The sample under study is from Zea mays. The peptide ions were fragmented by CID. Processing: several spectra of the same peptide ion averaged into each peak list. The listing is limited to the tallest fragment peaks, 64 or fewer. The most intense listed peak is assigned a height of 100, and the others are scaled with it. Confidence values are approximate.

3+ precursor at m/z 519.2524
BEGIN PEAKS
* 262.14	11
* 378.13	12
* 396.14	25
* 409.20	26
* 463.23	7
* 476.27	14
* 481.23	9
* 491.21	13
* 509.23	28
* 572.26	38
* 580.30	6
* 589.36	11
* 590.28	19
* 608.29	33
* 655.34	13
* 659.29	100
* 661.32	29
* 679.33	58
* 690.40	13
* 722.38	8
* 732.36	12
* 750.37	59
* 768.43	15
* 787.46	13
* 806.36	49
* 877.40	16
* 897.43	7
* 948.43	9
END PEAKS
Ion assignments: {"262.14": "y2 +DK", "409.20": "y3 +F", "572.26": "y4 +Y", "659.29": "y5 +S", "806.36": "y6 +F", "877.40": "y7 +A", "948.43": "y8 +A", "396.14": "b3 +EEH", "509.23": "b4 +L", "608.29": "b5 +V", "679.33": "b6 +A", "750.37": "b7 +A", "897.43": "b8 +F", "378.13": "b3-18", "491.21": "b4-18", "590.28": "b5-18", "661.32": "b6-18", "732.36": "b7-18", "481.23": "a4", "580.30": "a5", "722.38": "a7"}
Plausible peptides:
1. EEHLVAAFSYFDK [0.99]
Modifications: none
Calculated mass: 1554.7355 Da
Intensity explained: 87%
Bonds covered: 9 of 12
Order not fixed by the main ion series: E1-H3, D12-K13